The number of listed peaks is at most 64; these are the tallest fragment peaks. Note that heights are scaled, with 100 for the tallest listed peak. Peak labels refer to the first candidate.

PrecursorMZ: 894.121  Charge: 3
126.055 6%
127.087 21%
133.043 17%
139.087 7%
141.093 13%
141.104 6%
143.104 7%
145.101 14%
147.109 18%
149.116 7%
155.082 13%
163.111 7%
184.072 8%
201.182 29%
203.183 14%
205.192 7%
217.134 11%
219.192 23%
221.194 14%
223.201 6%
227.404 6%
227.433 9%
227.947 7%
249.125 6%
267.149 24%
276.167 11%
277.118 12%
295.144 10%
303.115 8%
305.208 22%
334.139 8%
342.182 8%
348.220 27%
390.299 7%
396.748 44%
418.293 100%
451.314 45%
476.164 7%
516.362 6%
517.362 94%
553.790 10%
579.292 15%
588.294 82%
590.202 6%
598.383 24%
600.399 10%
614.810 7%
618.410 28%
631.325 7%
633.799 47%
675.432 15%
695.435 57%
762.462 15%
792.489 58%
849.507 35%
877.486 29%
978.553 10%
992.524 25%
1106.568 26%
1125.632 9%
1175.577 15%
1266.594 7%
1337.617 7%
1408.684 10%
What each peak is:
y1 +K(itraq8)	451.314
y2 +F	598.383
y3 +P	695.435
y3^2	348.220
y4 +P	792.489
y4^2	396.748
y5 +G	849.507
y6 +E	978.553
y7 +F	1125.632
b1 +(itraq8)-L	418.293
b2 +V	517.362
b3 +T	618.410
b4 +G	675.432
b5 +S	762.462
b6 +D	877.486
b7 +D	992.524
b8 +N	1106.568
b9 +C(cam)	1266.594
b10 +A	1337.617
b11 +A	1408.684
b3-H2O	600.399
a1	390.299
int GP-CO	127.087
int GP	155.082
int FF-CO	267.149
int FE	277.118
int FF	295.144
int FEG	334.139
int PPF	342.182
immonium C(cam)	133.043
Rank 1: (itraq8)-LVTGSDDNC(cam)AAFFEGPPFK(itraq8) - almost certain
Mods: an iTRAQ 8-plex tag on the N-terminus, carbamidomethylation on C9 and an iTRAQ 8-plex tag on K19 | Molecular formula: C107[13C]14H182N28[15N]2O36S | Monoisotopic mass: 2679.3464 Da | Backbone bonds with an ion: 18 of 18 | Order not fixed by the main ion series: none

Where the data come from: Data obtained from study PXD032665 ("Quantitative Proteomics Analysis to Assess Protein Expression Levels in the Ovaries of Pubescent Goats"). The sample was obtained from Capra hircus. Recorded for this sample: strain: Anhui white goat; material: ovary; itraq mix: prepubertal and pubertal ovaries. Cleaved with trypsin. Analysis was carried out on Q Exactive HF.